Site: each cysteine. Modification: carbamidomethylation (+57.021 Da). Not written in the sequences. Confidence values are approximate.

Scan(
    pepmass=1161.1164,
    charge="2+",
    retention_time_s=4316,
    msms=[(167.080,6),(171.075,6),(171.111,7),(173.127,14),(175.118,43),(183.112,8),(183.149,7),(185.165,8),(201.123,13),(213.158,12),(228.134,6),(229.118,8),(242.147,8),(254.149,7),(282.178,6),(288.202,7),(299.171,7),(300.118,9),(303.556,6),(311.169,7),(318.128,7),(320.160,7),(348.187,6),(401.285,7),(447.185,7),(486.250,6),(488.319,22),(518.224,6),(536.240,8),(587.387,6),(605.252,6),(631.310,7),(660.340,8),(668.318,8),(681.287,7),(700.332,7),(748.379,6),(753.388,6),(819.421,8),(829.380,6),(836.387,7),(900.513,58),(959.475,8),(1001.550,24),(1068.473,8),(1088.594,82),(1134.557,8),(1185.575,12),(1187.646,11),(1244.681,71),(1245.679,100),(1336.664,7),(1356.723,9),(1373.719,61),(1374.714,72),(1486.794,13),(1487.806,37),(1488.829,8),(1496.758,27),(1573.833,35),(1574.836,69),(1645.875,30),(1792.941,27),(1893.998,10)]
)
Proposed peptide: VLSETFASLEGVSTPSEVSLLR
Est. probability: 99%
Elemental formula: C102H169N25O36 | Calculated monoisotopic mass: 2320.2162 Da | Precursor mass error: +0.9 ppm | Explained intensity: 63% | Bond coverage: 14 of 21 | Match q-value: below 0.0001 | Source protein: TATA-binding protein interacting (TIP20) domain-containing protein (PTTT1_LOCUS8438, A0A8J9X1Z0) | Location: 1008-1029 | Taxon: Phaeodactylum tricornutum | Residues whose order the peaks leave open: V1-L2, S3-A7, P15-E17
Fragment matches: 175.118 is y1 | 288.202 is y2 | 401.285 is y3 | 488.319 is y4 | 587.387 is y5 | 900.513 is y8 | 1001.550 is y9 | 1088.594 is y10 | 1187.646 is y11 | 1244.681 is y12 | 1373.719 is y13 | 1486.794 is y14 | 1573.833 is y15 | 213.158 is b2 | 748.379 is b7 | 1134.557 is b11 | 282.178 is b3-H2O | 185.165 is a2 | 173.127 is LS-CO internal | 183.112 is LS-H2O internal | 201.123 is LS internal | 229.118 is EV internal | 300.118 is SET-H2O internal | 318.128 is SET internal | 320.160 is TFA internal | 1245.679 is y12 13C | 1374.714 is y13 13C

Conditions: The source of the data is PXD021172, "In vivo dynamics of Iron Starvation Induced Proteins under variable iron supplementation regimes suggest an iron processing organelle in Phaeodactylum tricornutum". Organism(s): Phaeodactylum tricornutum. Experimental condition: material: cells. Proteins were proteolysed with trypsin. Instrument | Q Exactive Plus.